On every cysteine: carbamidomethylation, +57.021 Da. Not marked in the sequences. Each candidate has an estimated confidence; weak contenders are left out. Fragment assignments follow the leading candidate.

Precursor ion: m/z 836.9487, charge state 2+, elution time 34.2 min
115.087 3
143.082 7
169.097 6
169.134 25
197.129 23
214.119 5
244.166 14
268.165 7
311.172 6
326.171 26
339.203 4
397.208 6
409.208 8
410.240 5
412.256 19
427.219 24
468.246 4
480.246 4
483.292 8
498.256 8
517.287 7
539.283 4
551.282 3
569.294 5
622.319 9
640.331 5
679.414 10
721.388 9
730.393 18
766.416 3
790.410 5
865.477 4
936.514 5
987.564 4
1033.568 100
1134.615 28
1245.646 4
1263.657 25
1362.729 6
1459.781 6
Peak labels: {"115.087": "a2", "143.082": "b2", "169.097": "internal AP", "169.134": "internal PV-CO", "197.129": "internal PV", "214.119": "b3", "244.166": "y2", "268.165": "internal APV", "311.172": "b4", "326.171": "internal PVE", "339.203": "internal AAPV", "397.208": "internal APVE", "410.240": "b5", "412.256": "y4", "427.219": "internal PVET", "483.292": "y5", "517.287": "y11++", "539.283": "b6", "551.282": "internal PAS(fo)APV", "622.319": "b7-H2O", "640.331": "b7", "679.414": "y7", "721.388": "y15-H2O++", "730.393": "y15++", "790.410": "b9-H2O", "865.477": "y9", "936.514": "y10", "1033.568": "y11", "1134.615": "y12", "1245.646": "y13-H2O", "1263.657": "y13", "1362.729": "y14", "1459.781": "y15"}
Putative peptide: AAAPVETPAS(fo)APVAPAPK (probable, 90%)
Modifications: formylation on S10
Chemical formula: C75H121N19O24
Monoisotopic mass: 1671.8832 Da
Precursor error: -0.2 ppm
Bonds covered: 12 of 17
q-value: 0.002
From protein: Sll1873 protein (sll1873, P74135)
Residues whose order the peaks leave open: S10-A11, P12-V13, P15-A16, P17-K18

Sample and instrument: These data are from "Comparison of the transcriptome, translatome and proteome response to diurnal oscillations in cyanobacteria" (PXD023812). Material from Synechocystis sp. PCC 6803 substr. GT-I was analysed. Recorded for this sample: strain: PCC 6803 substrain GT-I; material: cells; medium: BG-11; setting: turbidostat photobioreactor, artificial day-night light regime, 7% CO2. Protein cleavage by trypsin. Spectra were acquired by HCD fragmentation; the instrument was Q Exactive HF.